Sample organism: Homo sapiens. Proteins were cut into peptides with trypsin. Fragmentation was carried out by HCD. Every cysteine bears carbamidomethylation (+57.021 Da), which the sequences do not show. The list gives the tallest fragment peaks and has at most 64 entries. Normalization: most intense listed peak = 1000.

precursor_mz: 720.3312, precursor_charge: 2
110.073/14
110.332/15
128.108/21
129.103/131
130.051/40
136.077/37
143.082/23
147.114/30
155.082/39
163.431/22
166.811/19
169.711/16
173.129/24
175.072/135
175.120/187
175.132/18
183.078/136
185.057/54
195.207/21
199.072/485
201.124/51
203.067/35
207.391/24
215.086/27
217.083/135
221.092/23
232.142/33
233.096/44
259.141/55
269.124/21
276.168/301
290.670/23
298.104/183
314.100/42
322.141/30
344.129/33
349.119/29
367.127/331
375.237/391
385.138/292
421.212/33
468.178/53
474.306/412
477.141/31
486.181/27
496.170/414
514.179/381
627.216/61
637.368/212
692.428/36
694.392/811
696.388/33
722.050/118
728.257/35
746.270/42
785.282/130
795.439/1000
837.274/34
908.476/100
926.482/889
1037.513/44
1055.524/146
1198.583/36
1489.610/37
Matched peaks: 136.077 (Y immonium) | 155.082 (a2) | 173.129 (internal VT-CO) | 175.072 (internal DS-CO) | 175.120 (y1) | 183.078 (b2) | 185.057 (internal DS-H2O) | 199.072 (internal SE-H2O) | 201.124 (internal VT) | 203.067 (internal DS) | 215.086 (internal MT-H2O) | 217.083 (internal SE) | 221.092 (internal GY) | 233.096 (internal MT) | 259.141 (y2-NH3) | 276.168 (y2) | 298.104 (b3) | 322.141 (internal TGY) | 367.127 (b4-H2O) | 375.237 (y3) | 385.138 (b4) | 421.212 (internal TGYV) | 474.306 (y4) | 496.170 (b5-H2O) | 514.179 (b5) | 627.216 (b6-H2O) | 637.368 (y5) | 694.392 (y6) | 728.257 (b7-H2O) | 746.270 (b7) | 785.282 (b8-H2O) | 795.439 (y7) | 908.476 (y8-H2O) | 926.482 (y8) | 1037.513 (y9-H2O) | 1055.524 (y9)
Peptide: [Gln->pyro-Glu]-QADSEMTGYVVTR - 99%
Precursor error: +5.6 ppm
Share of listed intensity explained: 89%
Protein's organism: Homo sapiens
Measured neutral mass: 1438.648 Da
Residues the ladder does not order: Q1-A2